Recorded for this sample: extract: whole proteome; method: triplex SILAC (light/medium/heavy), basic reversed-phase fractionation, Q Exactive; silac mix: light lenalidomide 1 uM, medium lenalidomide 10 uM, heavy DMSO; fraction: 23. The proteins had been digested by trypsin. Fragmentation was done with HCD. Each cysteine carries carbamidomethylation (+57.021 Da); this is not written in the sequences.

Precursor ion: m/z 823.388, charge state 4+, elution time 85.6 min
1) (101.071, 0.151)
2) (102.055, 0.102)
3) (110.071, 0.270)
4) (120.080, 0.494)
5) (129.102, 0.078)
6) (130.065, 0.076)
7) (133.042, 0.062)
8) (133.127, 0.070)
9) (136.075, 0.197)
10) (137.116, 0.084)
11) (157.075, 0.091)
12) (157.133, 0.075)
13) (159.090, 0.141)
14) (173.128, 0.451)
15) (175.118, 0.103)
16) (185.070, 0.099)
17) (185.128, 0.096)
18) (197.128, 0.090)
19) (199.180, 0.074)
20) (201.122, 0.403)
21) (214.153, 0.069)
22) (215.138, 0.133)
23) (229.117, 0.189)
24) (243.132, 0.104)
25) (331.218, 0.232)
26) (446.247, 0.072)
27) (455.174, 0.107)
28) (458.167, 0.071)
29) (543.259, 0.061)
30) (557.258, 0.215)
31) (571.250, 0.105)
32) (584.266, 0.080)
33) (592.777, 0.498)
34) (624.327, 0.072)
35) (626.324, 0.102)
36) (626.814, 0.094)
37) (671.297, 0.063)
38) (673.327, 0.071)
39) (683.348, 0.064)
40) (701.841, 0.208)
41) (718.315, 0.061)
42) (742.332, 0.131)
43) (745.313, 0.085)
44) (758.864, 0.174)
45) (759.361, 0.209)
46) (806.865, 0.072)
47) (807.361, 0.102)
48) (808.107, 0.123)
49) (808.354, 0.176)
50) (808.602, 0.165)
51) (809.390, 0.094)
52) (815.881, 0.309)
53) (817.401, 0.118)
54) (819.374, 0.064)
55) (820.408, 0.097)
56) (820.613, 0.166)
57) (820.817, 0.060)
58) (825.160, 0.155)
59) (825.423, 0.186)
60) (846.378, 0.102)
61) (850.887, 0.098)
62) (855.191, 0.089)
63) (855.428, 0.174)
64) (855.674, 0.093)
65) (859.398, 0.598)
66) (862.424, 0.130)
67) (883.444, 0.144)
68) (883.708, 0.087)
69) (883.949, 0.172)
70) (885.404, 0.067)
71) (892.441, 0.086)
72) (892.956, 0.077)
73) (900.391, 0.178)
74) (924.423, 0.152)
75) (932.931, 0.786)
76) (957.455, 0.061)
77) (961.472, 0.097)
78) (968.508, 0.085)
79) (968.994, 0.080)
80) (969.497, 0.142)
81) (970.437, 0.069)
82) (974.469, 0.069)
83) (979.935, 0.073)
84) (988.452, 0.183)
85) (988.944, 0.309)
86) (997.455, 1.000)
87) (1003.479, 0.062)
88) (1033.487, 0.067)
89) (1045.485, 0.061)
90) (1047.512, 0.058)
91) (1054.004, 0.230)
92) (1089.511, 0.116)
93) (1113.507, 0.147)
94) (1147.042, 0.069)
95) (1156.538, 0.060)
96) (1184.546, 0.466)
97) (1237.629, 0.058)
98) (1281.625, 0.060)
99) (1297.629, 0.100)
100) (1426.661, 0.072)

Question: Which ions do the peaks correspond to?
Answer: 101.07 [imm. Q]; 102.06 [imm. E]; 110.07 [imm. H]; 120.08 [imm. F]; 133.04 [imm. C(cam)]; 157.13 [internal-AI-CO]; 159.09 [imm. W]; 175.12 [y1]; 185.13 [internal-AI]; 201.12 [a2]; 215.14 [internal-IE-CO]; 229.12 [b2]; 243.13 [internal-IE]; 331.22 [y2]; 446.25 [y3]; 543.26 [y4-H2O]; 557.26 [b10^2]; 584.27 [b11-NH3^2]; 592.78 [b11^2]; 673.33 [y12^2]; 683.35 [b6]; 701.84 [y13^2]; 745.31 [y7-NH3]; 758.86 [y14^2]; 759.36 [y14^2 iso1]; 815.88 [y15^2]; 850.89 [y16-NH3^2]; 859.40 [y16^2]; 900.39 [b8]; 924.42 [y17-NH3^2]; 932.93 [y17^2]; 988.45 [y18-H2O^2]; 988.94 [y18-NH3^2]; 997.46 [y18^2]; 1045.49 [y19-NH3^2]; 1054.00 [y19^2]; 1089.51 [y20^2]; 1113.51 [b10]; 1184.55 [b11]; 1297.63 [b12]; 1426.66 [b13]

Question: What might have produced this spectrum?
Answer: DLLGHFGCVNAIEFSNNGGQWLVSGGDDRR
Confidence in the match: secure

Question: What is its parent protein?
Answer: DDB1- and CUL4-associated factor 5 (DCAF5, Q96JK2), residues 48 to 77.

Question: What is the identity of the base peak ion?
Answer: For m/z 997.455, the assignment is y18^2: the last 18 residues (EFSNNGGQWLVSGGDDRR), charge 2+.

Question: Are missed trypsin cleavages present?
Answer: Number missed: 1, directly after R29.

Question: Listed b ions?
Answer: b2, b6, b8, b10, b11, b12 and b13.